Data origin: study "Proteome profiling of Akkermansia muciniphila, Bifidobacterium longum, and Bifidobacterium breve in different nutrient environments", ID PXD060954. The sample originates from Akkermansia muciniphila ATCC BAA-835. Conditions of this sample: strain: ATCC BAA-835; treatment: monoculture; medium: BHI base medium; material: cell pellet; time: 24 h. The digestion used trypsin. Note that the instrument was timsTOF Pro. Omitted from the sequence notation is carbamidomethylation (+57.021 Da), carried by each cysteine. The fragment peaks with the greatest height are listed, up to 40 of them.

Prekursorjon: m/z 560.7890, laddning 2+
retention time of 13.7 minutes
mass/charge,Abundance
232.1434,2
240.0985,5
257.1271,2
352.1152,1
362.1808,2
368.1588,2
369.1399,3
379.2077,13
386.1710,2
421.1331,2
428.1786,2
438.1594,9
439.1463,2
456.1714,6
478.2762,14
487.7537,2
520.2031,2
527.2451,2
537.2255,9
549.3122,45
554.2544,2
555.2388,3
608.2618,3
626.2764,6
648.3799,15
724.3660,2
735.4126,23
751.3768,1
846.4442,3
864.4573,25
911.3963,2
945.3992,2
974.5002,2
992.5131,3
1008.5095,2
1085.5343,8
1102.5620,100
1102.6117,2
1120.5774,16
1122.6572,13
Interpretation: QQESVAVFGR
Reliability: firm
PTMs: none | Elemental formula: C48H77N15O16 | Calculated mass: 1119.5673 Da | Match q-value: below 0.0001 | Taxon: Akkermansia muciniphila | Observed mass: 1119.563 Da
Assignments: 232.1434: y(2), 240.0985: b(2)-NH3, 257.1271: b(2), 362.1808: y(3)-NH3, 368.1588: b(3)-H2O, 369.1399: b(3)-NH3, 379.2077: y(3), 386.1710: b(3), 456.1714: b(4)-NH3, 478.2762: y(4), 487.7537: y(9)-H2O++, 549.3122: y(5), 554.2544: b(5)-H2O, 555.2388: b(5)-NH3, 626.2764: b(6)-NH3, 648.3799: y(6), 724.3660: b(7)-H2O, 735.4126: y(7), 846.4442: y(8)-H2O, 864.4573: y(8), 974.5002: y(9)-H2O, 992.5131: y(9), 1120.5774: p